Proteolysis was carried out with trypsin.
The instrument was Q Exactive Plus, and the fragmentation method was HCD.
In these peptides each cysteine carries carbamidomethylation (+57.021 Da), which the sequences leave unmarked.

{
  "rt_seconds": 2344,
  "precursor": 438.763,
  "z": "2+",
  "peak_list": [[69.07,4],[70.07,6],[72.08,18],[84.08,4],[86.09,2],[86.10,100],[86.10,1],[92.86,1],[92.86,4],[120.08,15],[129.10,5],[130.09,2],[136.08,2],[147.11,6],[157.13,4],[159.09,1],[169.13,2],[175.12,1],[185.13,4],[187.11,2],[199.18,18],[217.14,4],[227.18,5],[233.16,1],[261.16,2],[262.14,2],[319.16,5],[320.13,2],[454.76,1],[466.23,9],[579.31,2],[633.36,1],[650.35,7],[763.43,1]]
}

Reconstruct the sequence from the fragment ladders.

The 2+ precursor at m/z 438.763 corresponds to a neutral mass of 875.511 Da.

In the y series, reading runs from the C-terminus and begins at water plus a proton (19.018):
y1 147.11: +128.09 = K
y2 262.14: +115.03 = D
y3 319.16: +57.02 = G
y4 466.23: +147.07 = F
y5 579.31: +113.08 = L/I
y6 650.35: +71.04 = A
y7 763.43: +113.08 = L/I
Whole peptide (MH+) minus the last y ion: 113.09 = L/I

Calculated mass 875.512 Da; matched peptide ILALFGDK. Telling L from I takes more than these masses.

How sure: confident, 99%
Annotation: [(84.08, "immonium K-NH3"), (86.10, "immonium L/I"), (120.08, "immonium F"), (129.10, "y1-H2O"), (130.09, "y1-NH3"), (147.11, "y1"), (157.13, "int(LA-CO)"), (185.13, "int(LA)"), (199.18, "a2"), (227.18, "b2"), (233.16, "int(LF-CO)"), (261.16, "int(LF)"), (262.14, "y2"), (319.16, "y3"), (320.13, "int(FGD)"), (466.23, "y4"), (579.31, "y5"), (650.35, "y6"), (763.43, "y7")]